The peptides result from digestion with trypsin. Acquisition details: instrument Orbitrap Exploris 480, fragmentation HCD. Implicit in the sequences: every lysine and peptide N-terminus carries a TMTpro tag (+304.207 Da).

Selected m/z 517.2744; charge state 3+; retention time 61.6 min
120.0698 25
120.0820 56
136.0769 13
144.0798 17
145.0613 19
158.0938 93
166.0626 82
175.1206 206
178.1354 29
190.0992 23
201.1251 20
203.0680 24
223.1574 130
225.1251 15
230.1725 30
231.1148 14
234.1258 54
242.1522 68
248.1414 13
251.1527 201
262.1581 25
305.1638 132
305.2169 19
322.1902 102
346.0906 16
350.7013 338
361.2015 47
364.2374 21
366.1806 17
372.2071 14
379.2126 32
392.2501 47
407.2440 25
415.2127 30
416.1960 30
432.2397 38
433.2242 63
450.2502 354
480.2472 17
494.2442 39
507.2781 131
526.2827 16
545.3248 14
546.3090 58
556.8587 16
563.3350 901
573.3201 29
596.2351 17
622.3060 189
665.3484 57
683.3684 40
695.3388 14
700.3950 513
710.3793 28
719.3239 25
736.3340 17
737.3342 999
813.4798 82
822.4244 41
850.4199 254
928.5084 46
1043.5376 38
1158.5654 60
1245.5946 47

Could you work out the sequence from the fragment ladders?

The precursor ion at m/z 517.2744 carries charge 3+, so its neutral mass is 1548.801 Da.

y series, read from the C-terminus, starting from water plus a proton (19.018):
y1 175.1206: +156.1028 = R
y2 322.1902: +147.0696 = F
y3 450.2502: +128.0600 = Q
y4 563.3350: +113.0848 = L/I
y5 700.3950: +137.0600 = H
y6 813.4798: +113.0848 = L/I
y7 928.5084: +115.0286 = D
y8 1043.5376: +115.0292 = D
y9 1158.5654: +115.0278 = D
MH+ minus the last y ion: 391.24 = S with the terminal +304.21

Stepping through the b ions from the N-terminus, beginning from a proton (1.007):
b1 392.2501: +391.2428 = S with the terminal +304.21
b2 507.2781: +115.0280 = D
b3 622.3060: +115.0279 = D
b4 737.3342: +115.0282 = D
b5 850.4199: +113.0857 = L/I

matched_peptide = SDDDIHLQFR; calculated_mass = 1548.786 Da. These steps cannot tell L from I.

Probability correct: 99%
Annotated peaks: 120.08 F immonium, 158.09 y1-NH3+, 175.12 y1+, 223.16 int(IH-CO), 242.15 int(LQ), 251.15 int(IH), 305.16 y2-NH3+, 305.22 cleaved tag, 322.19 y2+, 346.09 int(DDD), 350.70 y5++, 364.24 int(IHL), 366.18 int(DIH), 379.21 int(HLQ), 392.25 b1+, 407.24 y6++, 432.24 y3-H2O+, 433.22 y3-NH3+, 450.25 y3+, 494.24 b6++, 507.28 b2+, 526.28 int(HLQF), 545.32 y4-H2O+, 546.31 y4-NH3+, 563.34 y4+, 622.31 b3+, 683.37 y5-NH3+, 700.40 y5+, 719.32 b4-H2O+, 737.33 b4+, 813.48 y6+, 822.42 a5+, 850.42 b5+, 928.51 y7+, 1043.54 y8+, 1158.57 y9+